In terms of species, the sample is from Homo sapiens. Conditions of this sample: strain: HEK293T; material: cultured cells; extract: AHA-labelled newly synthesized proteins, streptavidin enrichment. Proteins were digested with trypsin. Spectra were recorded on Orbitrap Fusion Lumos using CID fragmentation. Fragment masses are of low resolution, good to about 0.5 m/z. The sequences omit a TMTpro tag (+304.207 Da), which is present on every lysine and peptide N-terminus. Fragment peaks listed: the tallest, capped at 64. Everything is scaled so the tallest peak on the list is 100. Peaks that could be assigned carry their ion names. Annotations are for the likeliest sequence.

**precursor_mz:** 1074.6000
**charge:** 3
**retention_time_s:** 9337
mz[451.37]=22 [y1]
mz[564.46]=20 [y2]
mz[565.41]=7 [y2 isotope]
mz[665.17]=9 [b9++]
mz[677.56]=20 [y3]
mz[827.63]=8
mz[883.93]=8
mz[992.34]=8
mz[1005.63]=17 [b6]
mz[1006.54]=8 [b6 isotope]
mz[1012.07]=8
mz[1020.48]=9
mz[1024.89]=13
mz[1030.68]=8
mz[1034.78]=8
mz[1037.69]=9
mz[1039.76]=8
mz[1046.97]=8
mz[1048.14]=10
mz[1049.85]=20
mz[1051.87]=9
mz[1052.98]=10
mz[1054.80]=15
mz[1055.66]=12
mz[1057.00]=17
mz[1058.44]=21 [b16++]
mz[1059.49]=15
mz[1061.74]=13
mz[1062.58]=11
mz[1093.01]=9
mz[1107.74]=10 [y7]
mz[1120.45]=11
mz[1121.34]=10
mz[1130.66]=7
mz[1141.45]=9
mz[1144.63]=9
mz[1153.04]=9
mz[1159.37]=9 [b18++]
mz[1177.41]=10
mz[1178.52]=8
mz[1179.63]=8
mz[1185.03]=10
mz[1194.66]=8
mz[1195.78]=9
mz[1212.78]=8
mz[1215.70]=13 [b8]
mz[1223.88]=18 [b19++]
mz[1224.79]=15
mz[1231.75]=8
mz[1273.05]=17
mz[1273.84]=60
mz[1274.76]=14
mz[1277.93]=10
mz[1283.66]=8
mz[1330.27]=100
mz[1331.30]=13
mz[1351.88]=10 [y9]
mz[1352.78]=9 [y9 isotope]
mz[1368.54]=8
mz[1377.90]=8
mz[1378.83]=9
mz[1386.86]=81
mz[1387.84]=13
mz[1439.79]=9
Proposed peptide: HTDSLFPILLQTLSDESDEVILK
Confidence in the match: firm, 99%
Monoisotopic mass: 3220.7728 Da; Bonds covered: 10 of 22; Organism: Homo sapiens